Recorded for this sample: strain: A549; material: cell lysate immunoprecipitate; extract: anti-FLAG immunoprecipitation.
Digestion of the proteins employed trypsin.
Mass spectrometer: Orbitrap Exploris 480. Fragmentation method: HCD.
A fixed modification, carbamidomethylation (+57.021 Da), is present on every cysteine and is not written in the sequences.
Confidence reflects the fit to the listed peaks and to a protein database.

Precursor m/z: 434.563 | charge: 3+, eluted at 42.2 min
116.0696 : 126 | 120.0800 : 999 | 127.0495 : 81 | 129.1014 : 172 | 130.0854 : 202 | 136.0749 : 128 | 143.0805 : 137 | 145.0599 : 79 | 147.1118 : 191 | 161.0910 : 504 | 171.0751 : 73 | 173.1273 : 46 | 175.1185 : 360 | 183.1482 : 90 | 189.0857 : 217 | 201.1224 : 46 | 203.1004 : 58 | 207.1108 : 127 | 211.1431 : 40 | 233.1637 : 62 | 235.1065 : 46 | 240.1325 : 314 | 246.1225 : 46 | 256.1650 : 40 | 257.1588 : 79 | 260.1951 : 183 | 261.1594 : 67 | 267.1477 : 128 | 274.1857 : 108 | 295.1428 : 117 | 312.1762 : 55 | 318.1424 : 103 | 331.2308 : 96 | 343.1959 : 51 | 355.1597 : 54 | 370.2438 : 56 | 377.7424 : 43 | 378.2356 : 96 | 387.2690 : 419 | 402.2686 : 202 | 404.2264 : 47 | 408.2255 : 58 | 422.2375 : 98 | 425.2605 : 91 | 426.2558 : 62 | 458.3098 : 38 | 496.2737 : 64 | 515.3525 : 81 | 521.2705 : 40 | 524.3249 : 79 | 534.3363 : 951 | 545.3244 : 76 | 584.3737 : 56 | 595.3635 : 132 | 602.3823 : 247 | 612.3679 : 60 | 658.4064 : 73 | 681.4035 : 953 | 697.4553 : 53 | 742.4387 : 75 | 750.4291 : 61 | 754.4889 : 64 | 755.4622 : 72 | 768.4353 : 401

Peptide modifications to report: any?
Nope.

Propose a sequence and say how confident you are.
TTEDLFAVIHR, 99%

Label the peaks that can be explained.
120.0800 (immonium F); 175.1185 (y1); 203.1004 (b2); 312.1762 (y2); 408.2255 (y3-NH3); 425.2605 (y3); 524.3249 (y4); 595.3635 (y5); 742.4387 (y6)
Likely also present: TSFFLVR/2 at m/z 435.25, with 189.0857 (b2); 274.1857 (y2); 387.2690 (y3); 534.3363 (y4); 681.4035 (y5); 768.4353 (y6)